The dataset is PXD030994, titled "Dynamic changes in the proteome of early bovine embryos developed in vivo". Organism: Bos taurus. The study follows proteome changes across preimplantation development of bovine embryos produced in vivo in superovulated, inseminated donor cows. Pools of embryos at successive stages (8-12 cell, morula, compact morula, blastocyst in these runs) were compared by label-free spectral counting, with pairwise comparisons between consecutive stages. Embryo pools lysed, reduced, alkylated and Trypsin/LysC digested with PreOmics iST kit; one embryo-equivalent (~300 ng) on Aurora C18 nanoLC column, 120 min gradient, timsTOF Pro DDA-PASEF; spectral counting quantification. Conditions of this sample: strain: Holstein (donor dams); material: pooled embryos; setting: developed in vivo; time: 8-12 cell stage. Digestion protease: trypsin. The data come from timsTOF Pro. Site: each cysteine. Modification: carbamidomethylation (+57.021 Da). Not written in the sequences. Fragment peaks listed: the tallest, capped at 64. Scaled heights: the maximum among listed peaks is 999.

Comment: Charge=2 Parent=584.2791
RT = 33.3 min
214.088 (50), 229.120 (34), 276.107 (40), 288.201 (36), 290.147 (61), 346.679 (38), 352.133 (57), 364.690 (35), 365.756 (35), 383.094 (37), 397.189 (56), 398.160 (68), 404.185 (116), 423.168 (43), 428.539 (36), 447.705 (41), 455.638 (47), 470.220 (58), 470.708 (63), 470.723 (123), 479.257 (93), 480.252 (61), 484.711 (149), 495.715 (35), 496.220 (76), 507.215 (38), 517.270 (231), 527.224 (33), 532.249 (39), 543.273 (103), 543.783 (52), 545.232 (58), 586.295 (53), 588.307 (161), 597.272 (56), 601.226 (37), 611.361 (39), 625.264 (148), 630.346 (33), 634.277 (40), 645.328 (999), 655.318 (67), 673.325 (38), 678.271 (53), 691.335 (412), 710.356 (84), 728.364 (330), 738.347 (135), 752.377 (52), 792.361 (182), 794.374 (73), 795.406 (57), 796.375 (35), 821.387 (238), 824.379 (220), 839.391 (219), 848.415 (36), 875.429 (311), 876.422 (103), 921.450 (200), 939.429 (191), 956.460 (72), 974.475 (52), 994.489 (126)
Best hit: EVFM[+15.9949]GALNDR
Conf.: 99%
Modifications: oxidation on M4
Elemental formula: C49H78N14O17S
Monoisotopic mass: 1166.5390 Da
Mass error: +4.0 ppm
Intensity explained: 40%
Protein's organism: Bos taurus
Stretches of unproven order: E1-V2, D9-R10
Annotated peaks: y2 at 290.147, y3 at 404.185, y4 at 517.270, y5 at 588.307, y6 at 645.328, y7 at 792.361, y8 at 939.429, y8++ at 470.220, b2 at 229.120, y7-CH4SO at 728.364, y8-CH4SO at 875.429, int. FM[+15.9949]G at 352.133, int. FM[+15.9949]GA at 423.168